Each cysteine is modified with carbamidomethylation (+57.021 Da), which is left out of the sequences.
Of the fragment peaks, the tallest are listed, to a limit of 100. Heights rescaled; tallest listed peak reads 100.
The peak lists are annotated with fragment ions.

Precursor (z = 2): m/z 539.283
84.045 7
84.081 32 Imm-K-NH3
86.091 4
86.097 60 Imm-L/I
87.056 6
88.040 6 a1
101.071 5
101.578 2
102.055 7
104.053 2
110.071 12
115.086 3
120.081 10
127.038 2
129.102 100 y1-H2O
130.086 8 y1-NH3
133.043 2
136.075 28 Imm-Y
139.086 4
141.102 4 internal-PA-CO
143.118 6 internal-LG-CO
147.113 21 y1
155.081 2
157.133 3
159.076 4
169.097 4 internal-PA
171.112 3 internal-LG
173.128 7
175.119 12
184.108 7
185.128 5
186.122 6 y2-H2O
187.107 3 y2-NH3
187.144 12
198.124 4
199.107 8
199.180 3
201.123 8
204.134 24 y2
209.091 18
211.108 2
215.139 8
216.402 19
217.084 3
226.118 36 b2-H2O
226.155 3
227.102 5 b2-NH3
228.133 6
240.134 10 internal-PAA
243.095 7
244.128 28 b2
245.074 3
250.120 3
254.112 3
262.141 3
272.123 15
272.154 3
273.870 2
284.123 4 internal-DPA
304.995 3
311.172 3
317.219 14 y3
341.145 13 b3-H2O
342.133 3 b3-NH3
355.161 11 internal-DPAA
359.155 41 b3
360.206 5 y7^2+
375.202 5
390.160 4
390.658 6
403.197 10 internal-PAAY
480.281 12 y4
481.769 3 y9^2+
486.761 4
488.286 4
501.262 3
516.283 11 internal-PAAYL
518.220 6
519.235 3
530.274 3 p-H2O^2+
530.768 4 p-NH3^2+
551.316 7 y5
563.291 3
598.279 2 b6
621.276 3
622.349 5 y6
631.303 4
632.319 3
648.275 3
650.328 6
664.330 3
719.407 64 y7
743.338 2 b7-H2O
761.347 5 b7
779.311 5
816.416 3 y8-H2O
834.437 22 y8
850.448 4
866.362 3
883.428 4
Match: DKDPAAYLGK [very strong]
Modifications: none
Elemental formula: C48H76N12O16
Bond coverage: 9 of 9
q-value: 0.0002

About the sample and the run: Digestion was done with trypsin. Tandem mass spectra were obtained on Q Exactive HF-X by means of HCD fragmentation.